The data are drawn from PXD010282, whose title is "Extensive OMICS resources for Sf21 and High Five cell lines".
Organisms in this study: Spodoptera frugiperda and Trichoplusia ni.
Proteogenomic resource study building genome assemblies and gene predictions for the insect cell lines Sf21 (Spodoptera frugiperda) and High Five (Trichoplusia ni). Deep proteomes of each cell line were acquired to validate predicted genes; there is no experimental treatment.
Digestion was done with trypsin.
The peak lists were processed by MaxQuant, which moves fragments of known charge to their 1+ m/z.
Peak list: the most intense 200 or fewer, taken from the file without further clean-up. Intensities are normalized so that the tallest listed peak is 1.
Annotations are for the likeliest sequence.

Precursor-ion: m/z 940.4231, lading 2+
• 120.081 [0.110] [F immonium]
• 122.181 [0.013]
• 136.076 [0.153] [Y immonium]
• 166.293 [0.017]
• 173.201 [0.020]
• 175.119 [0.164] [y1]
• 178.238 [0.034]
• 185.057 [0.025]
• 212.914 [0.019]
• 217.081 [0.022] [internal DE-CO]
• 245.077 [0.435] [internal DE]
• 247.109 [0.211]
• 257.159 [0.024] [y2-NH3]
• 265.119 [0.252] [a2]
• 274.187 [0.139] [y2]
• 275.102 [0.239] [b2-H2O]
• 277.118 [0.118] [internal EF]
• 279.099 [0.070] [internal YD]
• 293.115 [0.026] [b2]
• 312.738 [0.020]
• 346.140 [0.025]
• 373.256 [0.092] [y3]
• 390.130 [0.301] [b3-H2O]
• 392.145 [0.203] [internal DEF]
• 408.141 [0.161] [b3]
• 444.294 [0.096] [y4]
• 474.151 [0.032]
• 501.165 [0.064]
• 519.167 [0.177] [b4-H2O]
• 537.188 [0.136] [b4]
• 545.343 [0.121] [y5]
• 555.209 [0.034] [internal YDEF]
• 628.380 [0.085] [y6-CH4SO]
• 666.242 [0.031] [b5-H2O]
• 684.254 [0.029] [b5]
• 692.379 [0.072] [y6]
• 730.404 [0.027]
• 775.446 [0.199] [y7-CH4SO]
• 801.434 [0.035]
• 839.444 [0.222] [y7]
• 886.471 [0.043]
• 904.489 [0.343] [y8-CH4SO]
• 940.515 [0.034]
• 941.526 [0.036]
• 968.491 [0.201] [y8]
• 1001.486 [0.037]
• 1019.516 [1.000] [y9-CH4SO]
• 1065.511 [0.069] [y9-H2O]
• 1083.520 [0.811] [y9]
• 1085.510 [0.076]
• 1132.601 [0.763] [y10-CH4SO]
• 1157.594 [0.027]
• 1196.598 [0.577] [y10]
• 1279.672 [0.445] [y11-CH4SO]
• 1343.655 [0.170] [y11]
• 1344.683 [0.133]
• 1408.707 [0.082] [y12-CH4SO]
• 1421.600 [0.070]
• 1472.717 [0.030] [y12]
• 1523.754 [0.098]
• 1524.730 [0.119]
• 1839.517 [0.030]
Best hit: EYDEFIDEFM[Oxidation]TAVVR, 99%
Calculated mass: 1878.8346 Da; Share of listed intensity explained: 87%; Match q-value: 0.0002; Protein match: Malic enzyme (LOC113492630, A0A7E5VCH9); Protein positions: 280-294; Neutral mass: 1878.832 Da